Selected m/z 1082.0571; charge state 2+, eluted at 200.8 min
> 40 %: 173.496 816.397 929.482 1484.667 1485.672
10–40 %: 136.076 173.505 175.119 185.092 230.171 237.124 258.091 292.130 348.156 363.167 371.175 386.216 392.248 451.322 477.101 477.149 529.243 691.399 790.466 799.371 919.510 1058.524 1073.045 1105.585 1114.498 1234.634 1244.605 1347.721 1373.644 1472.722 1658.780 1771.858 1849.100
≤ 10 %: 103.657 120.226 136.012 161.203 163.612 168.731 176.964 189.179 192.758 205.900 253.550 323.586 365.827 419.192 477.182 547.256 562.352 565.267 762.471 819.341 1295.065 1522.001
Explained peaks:
y8: 816.40
y9: 929.48
b6: 919.51
b8: 1234.63
y11: 1244.61
b4: 691.40
b9: 1347.72
y15: 1658.78
prec-H2O(2+): 1073.05
y8-NH3: 799.37
b1: 392.25
b5: 790.47
y10: 1058.52
y13: 1472.72
y16: 1771.86
b7: 1105.59
y12: 1373.64
y1: 175.12
a5: 762.47
b3: 562.35
Assignment: (+304.21)-SLGEVEWELPGSGSQQR [0.99]
PTMs: a TMTpro tag on the N-terminus
Precursor error: +3.1 ppm
Share of listed intensity explained: 38%
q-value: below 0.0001
Protein's organism: Mus musculus
Residues the ladder does not order: P10-Q16

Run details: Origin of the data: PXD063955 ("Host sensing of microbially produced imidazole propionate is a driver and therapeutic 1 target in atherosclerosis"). Species sampled: Mus musculus. The digest was prepared with trypsin. Instrument used: Orbitrap Fusion. Fragmentation used: HCD.